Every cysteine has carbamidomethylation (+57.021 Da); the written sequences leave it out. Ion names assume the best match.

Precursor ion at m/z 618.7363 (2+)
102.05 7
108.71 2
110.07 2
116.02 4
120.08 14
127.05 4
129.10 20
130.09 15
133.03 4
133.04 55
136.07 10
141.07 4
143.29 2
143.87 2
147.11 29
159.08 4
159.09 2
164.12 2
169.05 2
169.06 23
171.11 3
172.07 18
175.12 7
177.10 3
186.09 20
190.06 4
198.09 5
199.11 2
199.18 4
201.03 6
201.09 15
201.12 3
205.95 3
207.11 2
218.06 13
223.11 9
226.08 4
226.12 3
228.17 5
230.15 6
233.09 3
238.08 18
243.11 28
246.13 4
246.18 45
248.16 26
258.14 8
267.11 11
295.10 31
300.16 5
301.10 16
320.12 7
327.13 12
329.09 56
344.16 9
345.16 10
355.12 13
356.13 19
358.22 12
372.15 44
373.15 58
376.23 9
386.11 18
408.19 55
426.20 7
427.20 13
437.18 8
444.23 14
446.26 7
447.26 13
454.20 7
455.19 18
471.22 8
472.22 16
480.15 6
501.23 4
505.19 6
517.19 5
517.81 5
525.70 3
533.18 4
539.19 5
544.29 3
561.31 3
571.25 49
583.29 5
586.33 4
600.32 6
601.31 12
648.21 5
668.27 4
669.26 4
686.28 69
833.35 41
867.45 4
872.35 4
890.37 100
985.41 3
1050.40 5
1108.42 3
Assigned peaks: 890.37 (y7), 686.28 (y5), 329.09 (b3-H2O), 408.19 (y3), 133.04 (Imm-C(cam)), 571.25 (y4), 833.35 (y6), 147.11 (y1), 248.16 (y2), 169.06 (b2-H2O), 129.10 (y1-H2O), 386.11 (b4-H2O), 130.09 (y1-NH3), 120.08 (Imm-F), 218.06 (int GC), 136.07 (Imm-Y), 102.05 (a1), 320.12 (int GFD), 480.15 (int CGFD), 230.15 (y2-H2O), 1050.40 (y8), 517.19 (y8-NH3^2), 648.21 (b6-H2O), 533.18 (b5-H2O), 668.27 (y5-H2O), 669.26 (y5-NH3), 872.35 (y7-H2O), 159.08 (a2), 190.06 (int GC-CO), 525.70 (y8^2)
Proposed peptide: EGCGFDYCTK
Estimated probability: 99%
Modified residues: only the fixed ones
Elemental formula: C51H73N13O19S2
Theoretical neutral mass: 1235.4587 Da
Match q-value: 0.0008

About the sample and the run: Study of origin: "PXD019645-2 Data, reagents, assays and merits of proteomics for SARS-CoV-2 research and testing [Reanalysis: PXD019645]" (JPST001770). Proteins were cut into peptides with trypsin. Analysis was carried out on Orbitrap Fusion Lumos.